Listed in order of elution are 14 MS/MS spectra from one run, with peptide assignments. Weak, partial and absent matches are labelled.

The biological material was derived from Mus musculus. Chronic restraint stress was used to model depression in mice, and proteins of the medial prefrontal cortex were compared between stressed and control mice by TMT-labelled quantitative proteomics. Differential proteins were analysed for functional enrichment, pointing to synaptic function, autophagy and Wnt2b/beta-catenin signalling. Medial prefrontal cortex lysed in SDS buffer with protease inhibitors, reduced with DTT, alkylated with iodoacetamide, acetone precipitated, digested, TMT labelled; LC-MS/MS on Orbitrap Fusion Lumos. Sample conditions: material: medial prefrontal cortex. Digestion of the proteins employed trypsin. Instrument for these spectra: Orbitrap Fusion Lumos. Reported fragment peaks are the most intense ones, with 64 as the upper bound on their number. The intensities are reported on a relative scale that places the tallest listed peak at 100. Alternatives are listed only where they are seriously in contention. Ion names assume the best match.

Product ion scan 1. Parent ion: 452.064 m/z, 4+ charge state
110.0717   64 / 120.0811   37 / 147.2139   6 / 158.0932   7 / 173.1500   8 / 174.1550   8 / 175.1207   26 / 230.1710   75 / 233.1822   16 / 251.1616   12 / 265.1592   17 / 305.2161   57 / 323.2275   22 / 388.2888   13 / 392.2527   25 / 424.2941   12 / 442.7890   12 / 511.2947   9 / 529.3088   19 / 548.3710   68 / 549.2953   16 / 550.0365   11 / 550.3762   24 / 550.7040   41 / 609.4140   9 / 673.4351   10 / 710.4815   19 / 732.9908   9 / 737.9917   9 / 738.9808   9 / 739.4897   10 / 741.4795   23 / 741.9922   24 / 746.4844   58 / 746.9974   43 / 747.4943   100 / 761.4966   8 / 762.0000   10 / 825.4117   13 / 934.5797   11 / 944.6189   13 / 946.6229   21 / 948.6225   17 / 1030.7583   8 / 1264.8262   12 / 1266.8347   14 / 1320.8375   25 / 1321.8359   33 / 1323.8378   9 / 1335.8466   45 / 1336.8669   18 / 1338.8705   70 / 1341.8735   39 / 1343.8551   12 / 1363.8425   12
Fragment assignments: nothing assigned
Candidate: none found
Precursor neutral mass: 1804.227 Da

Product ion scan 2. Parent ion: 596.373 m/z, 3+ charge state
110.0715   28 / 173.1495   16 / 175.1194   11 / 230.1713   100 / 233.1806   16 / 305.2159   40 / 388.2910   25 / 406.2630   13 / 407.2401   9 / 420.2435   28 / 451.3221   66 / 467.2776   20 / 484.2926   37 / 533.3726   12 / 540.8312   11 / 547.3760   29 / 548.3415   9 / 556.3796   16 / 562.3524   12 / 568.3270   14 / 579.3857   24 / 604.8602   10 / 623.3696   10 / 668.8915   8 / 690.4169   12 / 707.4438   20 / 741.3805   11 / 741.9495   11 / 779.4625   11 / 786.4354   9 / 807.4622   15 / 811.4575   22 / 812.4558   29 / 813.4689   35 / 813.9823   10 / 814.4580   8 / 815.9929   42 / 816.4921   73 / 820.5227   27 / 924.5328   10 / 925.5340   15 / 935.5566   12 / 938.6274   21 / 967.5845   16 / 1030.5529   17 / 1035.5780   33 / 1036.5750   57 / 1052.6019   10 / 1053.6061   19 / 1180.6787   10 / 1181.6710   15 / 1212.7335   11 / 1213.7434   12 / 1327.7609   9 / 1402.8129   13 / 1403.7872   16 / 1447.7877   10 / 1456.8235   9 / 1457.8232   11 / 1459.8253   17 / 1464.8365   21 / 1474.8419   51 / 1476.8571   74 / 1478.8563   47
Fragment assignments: 305.2159 [intact tag]; 420.2435 [b1]; 451.3221 [y1]; 484.2926 [b3^2]; 540.8312 [b4^2]; 562.3524 [y2-17]; 579.3857 [y2]; 604.8602 [b5^2]; 668.8915 [b6^2]; 690.4169 [y3-17]; 707.4438 [y3]; 820.5227 [y4]; 935.5566 [y5]; 967.5845 [b3]
Candidate: [TMTpro]-DK[TMTpro]DLQQK[TMTpro]
Assignment confidence: high
PTMs: a TMTpro tag on the N-terminus, a TMTpro tag on K2 and a TMTpro tag on K7; Theoretical neutral mass: 1786.0770 Da; Bonds covered: 6 of 6; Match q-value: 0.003; From protein: CST complex subunit STN1 (Stn1, Q8K2X3); Taxon: Mus musculus; Precursor neutral mass: 1786.097 Da; Stretches of unproven order: none

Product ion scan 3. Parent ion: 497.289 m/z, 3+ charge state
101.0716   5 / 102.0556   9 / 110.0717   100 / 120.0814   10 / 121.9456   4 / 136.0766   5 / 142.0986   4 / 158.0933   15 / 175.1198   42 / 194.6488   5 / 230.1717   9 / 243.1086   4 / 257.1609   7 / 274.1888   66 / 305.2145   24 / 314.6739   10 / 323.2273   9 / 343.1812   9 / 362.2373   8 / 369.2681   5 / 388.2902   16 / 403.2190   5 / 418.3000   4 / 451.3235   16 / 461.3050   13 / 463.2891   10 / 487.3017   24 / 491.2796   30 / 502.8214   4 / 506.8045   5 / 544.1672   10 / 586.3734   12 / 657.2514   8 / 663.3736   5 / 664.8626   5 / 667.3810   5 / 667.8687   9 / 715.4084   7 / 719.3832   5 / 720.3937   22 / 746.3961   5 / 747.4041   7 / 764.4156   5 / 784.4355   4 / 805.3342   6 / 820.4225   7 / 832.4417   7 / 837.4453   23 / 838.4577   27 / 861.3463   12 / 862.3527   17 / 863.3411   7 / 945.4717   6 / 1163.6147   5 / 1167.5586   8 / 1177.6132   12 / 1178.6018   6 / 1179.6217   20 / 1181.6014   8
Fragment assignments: nothing assigned
Candidate: unknown
Precursor neutral mass: 1488.845 Da

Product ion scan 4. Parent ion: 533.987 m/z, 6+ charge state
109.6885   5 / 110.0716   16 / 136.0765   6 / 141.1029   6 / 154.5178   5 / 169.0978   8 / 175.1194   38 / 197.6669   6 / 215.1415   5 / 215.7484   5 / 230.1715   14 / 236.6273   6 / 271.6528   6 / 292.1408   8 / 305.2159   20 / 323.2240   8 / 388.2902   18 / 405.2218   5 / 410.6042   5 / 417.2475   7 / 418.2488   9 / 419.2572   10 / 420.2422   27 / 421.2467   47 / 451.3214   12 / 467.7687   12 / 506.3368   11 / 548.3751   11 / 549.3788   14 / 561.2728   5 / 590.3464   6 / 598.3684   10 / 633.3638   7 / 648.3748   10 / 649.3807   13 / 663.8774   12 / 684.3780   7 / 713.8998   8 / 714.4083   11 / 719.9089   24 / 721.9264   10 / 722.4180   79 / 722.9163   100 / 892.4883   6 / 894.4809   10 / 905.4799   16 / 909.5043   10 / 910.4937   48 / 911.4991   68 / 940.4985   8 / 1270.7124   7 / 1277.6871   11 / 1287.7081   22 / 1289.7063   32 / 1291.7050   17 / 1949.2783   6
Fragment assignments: nothing assigned
Candidate: unassigned
Precursor neutral mass: 3197.878 Da

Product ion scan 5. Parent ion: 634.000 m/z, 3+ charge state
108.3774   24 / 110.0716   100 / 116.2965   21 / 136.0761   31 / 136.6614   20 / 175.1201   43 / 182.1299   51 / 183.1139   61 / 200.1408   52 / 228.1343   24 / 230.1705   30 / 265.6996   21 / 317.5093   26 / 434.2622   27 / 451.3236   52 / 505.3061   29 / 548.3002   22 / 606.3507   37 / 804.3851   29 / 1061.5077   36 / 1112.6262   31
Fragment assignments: nothing assigned
Candidate: unidentified
Precursor neutral mass: 1898.978 Da

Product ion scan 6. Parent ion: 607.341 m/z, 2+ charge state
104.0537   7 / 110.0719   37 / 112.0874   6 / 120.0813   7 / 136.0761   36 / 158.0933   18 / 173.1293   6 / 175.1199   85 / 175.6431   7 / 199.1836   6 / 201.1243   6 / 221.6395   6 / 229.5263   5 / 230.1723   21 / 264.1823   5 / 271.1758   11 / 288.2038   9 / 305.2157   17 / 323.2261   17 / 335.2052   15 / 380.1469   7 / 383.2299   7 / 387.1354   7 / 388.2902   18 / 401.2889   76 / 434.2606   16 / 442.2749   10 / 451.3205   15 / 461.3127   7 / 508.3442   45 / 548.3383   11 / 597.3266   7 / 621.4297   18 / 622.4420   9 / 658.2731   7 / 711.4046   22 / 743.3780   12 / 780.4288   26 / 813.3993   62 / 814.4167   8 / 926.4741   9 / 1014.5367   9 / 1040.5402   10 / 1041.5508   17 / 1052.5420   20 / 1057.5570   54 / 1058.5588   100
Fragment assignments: 112.0874 [imm(R-17)]; 136.0761 [imm(Y)]; 158.0933 [y1-17]; 175.1199 [y1]; 271.1758 [y2-17]; 288.2038 [y2]; 305.2157 [intact tag]; 380.1469 [internal YTD]; 401.2889 [y3]; 434.2606 [b1]; 597.3266 [b2]; 780.4288 [y6]; 813.3993 [b4]; 926.4741 [b5]
Candidate: [TMTpro]-EYTDIIR
Assignment confidence: moderate
Precursor neutral mass: 1212.667 Da

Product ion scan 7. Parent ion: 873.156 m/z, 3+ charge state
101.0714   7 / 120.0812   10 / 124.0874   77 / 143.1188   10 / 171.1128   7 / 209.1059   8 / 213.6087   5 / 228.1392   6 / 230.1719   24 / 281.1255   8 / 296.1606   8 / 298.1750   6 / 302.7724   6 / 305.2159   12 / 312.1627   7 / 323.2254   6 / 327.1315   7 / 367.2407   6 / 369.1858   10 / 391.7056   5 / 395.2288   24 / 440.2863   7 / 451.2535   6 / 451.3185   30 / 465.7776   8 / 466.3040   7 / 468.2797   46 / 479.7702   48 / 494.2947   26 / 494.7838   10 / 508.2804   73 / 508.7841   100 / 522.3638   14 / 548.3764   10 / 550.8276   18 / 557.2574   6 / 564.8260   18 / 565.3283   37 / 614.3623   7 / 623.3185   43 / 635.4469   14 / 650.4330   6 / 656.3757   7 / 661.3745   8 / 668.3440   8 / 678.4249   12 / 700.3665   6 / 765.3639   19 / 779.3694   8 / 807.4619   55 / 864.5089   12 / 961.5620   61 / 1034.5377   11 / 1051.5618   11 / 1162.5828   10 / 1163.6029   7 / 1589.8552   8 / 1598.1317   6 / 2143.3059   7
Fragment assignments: nothing assigned
Candidate: no peptide assigned
Precursor neutral mass: 2616.446 Da

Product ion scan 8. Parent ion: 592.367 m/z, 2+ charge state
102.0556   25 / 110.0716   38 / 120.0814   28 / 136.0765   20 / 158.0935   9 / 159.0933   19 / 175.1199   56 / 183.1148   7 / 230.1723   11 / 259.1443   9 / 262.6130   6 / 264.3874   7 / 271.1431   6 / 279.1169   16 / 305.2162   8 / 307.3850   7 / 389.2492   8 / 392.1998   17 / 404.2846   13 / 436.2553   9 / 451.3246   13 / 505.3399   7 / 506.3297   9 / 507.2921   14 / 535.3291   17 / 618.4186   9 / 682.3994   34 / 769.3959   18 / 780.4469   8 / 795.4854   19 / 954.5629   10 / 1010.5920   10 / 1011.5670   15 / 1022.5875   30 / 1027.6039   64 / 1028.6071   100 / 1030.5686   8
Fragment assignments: 120.0814 [imm(F)]; 158.0935 [y1-17]; 175.1199 [y1]; 259.1443 [y2-17]; 305.2162 [intact tag]; 389.2492 [y3]; 392.1998 [internal MFL]; 404.2846 [b1]; 535.3291 [b2]; 682.3994 [b3]; 780.4469 [y6]; 795.4854 [b4]
Candidate: [TMTpro]-VMFLITR
Assignment confidence: low
Precursor neutral mass: 1182.719 Da

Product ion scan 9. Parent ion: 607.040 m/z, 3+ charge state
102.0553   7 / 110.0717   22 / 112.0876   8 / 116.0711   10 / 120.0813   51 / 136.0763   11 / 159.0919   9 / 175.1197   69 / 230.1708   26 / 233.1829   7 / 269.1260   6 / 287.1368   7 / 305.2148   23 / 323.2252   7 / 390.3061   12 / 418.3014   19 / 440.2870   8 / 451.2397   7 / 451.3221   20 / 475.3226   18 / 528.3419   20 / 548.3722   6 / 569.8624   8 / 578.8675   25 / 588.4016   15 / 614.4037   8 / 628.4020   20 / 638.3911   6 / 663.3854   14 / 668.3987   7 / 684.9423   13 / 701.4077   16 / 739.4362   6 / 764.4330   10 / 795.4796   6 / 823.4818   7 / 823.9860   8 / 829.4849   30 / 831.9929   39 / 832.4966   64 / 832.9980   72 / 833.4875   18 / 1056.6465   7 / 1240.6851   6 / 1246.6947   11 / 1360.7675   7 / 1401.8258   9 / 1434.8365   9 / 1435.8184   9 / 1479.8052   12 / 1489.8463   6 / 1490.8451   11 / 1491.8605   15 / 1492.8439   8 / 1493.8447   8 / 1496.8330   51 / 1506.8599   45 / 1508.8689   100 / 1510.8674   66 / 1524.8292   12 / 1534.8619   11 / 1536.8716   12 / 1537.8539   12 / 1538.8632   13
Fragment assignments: nothing assigned
Candidate: no confident match
Precursor neutral mass: 1818.098 Da

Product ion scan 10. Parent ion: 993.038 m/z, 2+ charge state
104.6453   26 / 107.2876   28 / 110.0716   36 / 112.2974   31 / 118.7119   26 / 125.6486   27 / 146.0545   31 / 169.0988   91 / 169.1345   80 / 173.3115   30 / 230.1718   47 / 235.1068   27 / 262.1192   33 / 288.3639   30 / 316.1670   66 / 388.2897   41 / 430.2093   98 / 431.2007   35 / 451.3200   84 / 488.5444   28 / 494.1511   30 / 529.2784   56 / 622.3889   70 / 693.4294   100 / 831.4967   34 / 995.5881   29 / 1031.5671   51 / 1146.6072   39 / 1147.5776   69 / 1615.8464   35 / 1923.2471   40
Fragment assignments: nothing assigned
Candidate: no confident match
Precursor neutral mass: 1984.061 Da

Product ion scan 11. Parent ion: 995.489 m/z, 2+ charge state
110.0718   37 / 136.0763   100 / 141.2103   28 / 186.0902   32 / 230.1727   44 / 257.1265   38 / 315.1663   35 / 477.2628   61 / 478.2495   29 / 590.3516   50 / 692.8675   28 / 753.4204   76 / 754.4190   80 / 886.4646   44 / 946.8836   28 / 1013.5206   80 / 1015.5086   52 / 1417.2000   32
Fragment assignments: nothing assigned
Candidate: unidentified
Precursor neutral mass: 1988.963 Da

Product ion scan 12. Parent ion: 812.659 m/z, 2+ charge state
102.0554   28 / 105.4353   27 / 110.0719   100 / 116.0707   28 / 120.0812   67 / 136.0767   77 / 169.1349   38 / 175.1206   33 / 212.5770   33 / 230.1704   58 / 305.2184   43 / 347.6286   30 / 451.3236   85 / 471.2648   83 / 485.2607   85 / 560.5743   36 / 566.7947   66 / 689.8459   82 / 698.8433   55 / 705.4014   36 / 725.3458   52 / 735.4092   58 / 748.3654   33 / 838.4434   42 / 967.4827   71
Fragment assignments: nothing assigned
Candidate: unidentified
Precursor neutral mass: 1623.303 Da

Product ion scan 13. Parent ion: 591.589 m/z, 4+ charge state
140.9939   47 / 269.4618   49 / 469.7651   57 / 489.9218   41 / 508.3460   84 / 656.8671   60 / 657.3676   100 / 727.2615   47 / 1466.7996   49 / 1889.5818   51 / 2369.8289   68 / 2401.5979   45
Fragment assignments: 469.7651 [b7-18^2]; 508.3460 [y2]; 656.8671 [b10^2]
Candidate: [TMTpro]-TVLGGHSIQDMLDALGK[TMTpro]
Assignment confidence: low
Precursor neutral mass: 2362.327 Da

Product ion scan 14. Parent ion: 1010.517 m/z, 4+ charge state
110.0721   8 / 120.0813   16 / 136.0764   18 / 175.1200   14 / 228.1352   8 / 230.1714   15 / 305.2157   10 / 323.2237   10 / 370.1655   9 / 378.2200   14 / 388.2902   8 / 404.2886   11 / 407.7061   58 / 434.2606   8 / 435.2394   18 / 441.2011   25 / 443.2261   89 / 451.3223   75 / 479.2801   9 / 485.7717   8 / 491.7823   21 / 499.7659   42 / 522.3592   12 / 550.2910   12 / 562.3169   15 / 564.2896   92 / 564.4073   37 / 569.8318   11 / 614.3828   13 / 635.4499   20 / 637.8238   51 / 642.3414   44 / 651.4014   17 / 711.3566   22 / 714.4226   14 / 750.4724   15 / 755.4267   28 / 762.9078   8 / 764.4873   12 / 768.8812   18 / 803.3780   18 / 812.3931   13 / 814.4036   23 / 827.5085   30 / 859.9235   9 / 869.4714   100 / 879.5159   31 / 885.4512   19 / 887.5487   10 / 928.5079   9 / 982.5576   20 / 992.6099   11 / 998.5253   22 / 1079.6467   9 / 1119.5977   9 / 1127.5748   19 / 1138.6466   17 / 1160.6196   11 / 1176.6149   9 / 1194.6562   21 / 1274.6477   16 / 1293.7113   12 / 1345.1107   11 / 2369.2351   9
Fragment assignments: nothing assigned
Candidate: not identified
Precursor neutral mass: 4038.039 Da